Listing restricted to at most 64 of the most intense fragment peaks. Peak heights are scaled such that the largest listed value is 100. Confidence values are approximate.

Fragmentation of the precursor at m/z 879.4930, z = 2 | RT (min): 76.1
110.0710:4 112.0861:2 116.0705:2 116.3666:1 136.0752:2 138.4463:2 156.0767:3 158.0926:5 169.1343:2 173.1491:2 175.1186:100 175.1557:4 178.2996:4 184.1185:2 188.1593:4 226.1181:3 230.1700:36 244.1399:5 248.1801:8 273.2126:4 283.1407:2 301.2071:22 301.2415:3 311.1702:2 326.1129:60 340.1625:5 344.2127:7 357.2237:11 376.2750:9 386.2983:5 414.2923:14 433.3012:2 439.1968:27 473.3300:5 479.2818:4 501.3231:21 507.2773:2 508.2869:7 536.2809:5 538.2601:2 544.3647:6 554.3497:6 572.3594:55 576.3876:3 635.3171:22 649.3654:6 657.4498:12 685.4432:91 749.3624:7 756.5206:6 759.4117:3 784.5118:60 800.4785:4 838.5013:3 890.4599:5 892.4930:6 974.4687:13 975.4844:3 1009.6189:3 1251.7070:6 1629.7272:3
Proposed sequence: [+229.1629]-AISALVPQGGPVLC[+47.9847]R, probable
Modifications: a TMT 6/10/11-plex tag on the N-terminus and trioxidation on C14
Molecular formula: C73[13C]4H133N20[15N]O23S
Calculated mass: 1756.9708 Da
Error: +0.3 ppm
Backbone bonds with an ion: 12 of 14
Measured neutral mass: 1756.971 Da
Stretches of unproven order: P7-Q8
Labelled peaks: y1 = 175.1186, b5 = 685.4432, y2 = 326.1129, b6 = 784.5118, b4 = 572.3594, whole tag = 230.1700, y3 = 439.1968, y5 = 635.3171, b1 = 301.2071, b3 = 501.3231, b2 = 414.2923, y9 = 974.4687, a5 = 657.4498, y7 = 749.3624, a4 = 544.3647, b4-H2O = 554.3497, a6 = 756.5206, a2 = 386.2983, int(PQGGPV) = 536.2809, a3 = 473.3300, int(PQGG) = 340.1625, y1-NH3 = 158.0926, a1 = 273.2126, int(PQ) = 226.1181, b8 = 1009.6189, R-NH3 immonium = 112.0861, y4 = 538.2601, int(PQG) = 283.1407, int(GGPV) = 311.1702

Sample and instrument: The study's record names Homo sapiens and Mus musculus. The sample: method: TMT isobaric labelling, high pH reversed-phase fractionation, nanoLC-MS/MS DDA; fraction: fraction 3. Digest: trypsin. Fragmentation used: HCD.